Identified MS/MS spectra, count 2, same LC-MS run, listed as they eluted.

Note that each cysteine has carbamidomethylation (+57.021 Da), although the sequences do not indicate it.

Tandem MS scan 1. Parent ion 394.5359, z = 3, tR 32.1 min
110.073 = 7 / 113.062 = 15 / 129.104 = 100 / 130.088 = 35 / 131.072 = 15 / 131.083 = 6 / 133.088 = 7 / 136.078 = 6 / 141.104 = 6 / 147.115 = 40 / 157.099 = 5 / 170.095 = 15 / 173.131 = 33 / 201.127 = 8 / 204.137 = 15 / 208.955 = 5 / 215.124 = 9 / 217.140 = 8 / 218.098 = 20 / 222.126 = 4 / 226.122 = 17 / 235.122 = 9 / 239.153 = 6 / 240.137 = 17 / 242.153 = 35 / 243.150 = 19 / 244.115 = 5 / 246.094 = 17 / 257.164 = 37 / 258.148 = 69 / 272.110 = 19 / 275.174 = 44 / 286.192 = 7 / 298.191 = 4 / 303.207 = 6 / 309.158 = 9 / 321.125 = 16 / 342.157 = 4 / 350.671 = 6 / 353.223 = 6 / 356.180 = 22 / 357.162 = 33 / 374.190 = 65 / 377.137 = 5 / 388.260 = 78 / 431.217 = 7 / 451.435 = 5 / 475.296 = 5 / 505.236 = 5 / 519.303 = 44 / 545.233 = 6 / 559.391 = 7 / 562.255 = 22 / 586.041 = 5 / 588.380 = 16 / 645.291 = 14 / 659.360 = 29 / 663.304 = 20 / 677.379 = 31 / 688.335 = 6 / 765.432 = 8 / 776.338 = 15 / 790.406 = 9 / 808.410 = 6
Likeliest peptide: KNMMGTMIQK
Est. probability: 0.99
Chemical formula: C48H88N14O14S3 | Precursor error: +7.8 ppm | Matched intensity: 72%
Fragment assignments: 147.12 = y1+; 275.17 = y2+; 388.26 = y3+; 519.30 = y4+; 677.38 = y6+; 808.41 = y7+; 243.15 = b2+; 374.19 = b3+; 505.24 = b4+; 562.26 = b5+; 663.30 = b6+; 129.10 = y1-H2O+; 130.09 = y1-NH3+; 257.16 = y2-H2O+; 258.15 = y2-NH3+; 659.36 = y6-H2O+; 790.41 = y7-H2O+; 226.12 = b2-NH3+; 356.18 = b3-H2O+; 357.16 = b3-NH3+; 244.12 = b4-H2O++; 545.23 = b5-NH3+; 645.29 = b6-H2O+; 776.34 = b7-H2O+; 218.10 = NM-CO internal; 242.15 = IQ internal; 246.09 = NM internal; 377.14 = NMM internal

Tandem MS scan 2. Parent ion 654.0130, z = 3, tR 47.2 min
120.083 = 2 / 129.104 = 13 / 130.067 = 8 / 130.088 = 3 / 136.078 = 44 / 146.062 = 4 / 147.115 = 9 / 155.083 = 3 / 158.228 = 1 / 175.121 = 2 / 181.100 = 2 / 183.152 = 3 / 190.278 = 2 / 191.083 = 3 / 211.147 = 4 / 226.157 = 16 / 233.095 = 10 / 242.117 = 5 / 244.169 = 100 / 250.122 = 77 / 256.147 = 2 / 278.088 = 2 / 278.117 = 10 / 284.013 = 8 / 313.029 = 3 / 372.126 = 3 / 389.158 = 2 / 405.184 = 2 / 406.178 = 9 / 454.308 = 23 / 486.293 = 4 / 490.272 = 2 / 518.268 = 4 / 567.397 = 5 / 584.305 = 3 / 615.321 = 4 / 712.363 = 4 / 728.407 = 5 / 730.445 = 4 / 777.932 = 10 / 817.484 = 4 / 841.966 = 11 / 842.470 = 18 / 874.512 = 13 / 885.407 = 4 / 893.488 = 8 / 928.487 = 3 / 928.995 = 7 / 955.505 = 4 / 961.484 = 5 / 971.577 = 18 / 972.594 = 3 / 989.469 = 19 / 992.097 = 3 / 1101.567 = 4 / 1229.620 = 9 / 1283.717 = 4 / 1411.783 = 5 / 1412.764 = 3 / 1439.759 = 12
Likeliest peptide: NYQGRPWSPGSYLPIPK
Est. probability: 0.99
Chemical formula: C92H134N24O24 | Precursor error: +8.6 ppm | Matched intensity: 75%
Fragment assignments: 147.12 = y1+; 244.17 = y2+; 454.31 = y4+; 567.40 = y5+; 817.48 = y7+; 874.51 = y8+; 971.58 = y9+; 486.29 = y9++; 777.93 = y14++; 841.97 = y15++; 278.12 = b2+; 406.18 = b3+; 989.47 = b8+; 129.10 = y1-H2O+; 130.09 = y1-NH3+; 226.16 = y2-H2O+; 885.41 = b7-NH3+; 250.12 = a2+; 155.08 = PG internal; 183.15 = LP-CO internal; 211.15 = LP internal; 242.12 = SPG internal; 405.18 = PGSY internal; 518.27 = PGSYL internal; 615.32 = PGSYLP internal; 136.08 = imm. Y; 842.47 = y15++ iso1

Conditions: The sample material stems from Homo sapiens. Digestion protease: trypsin. Ions fragmented via HCD.